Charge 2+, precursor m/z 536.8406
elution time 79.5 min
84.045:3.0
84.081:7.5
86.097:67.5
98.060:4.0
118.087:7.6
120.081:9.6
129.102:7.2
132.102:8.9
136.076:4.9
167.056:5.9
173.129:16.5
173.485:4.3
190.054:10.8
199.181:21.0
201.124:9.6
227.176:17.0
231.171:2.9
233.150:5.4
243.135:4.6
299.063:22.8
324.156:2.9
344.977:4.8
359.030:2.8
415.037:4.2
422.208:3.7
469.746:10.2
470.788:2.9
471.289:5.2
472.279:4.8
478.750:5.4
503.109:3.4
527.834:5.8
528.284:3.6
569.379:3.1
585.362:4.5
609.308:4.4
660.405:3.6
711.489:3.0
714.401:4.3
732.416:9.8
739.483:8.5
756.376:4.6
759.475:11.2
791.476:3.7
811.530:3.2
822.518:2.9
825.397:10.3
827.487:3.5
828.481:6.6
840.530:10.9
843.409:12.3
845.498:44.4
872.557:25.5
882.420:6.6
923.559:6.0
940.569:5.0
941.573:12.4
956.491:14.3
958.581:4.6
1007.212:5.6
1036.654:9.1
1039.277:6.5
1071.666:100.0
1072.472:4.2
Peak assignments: 132.10 is y1 +L, 233.15 is y2 +T, 660.41 is y6, 759.48 is y7 +V, 872.56 is y8 +L, 201.12 is b2 +SL, 569.38 is b5 +LVR, 739.48 is b7 +GL, 840.53 is b8 +T, 941.57 is b9 +T, 471.29 is b9 2+, 822.52 is b8-H2O, 173.13 is a2, 711.49 is a7, 527.83 is parent-H2O 2+, 86.10 is immonium L/I
Peptide call: SLLVRGLTTL, probability 99%
PTMs: none
Molecular formula: C48H89N13O14
Calculated mass: 1071.6652 Da
Error: +1.4 ppm
From protein: Constitutive coactivator of peroxisome proliferator-activated receptor gamma (FAM120B, Q96EK7)
Location: 774-783
Measured neutral mass: 1071.667 Da
Residues whose order the peaks leave open: S1-L2, G6-L7
Likely interfering peptide: ILLTKELEL (2+), giving 227.18 is b2, 732.42 is y6, 811.53 is b7, 845.50 is y7, 940.57 is b8, 958.58 is y8

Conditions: This sample is of Homo sapiens origin. Sample details: run type: fraction series; strain: SK-N-MC expressing HLA-A*02:01; material: cells; health: Ewing sarcoma; treatment: untreated; extract: HLA class I peptides (bb7.2 immunoprecipitation); fraction: 1. The peptides were measured without protease digestion. The mass spectrometer was Orbitrap Fusion.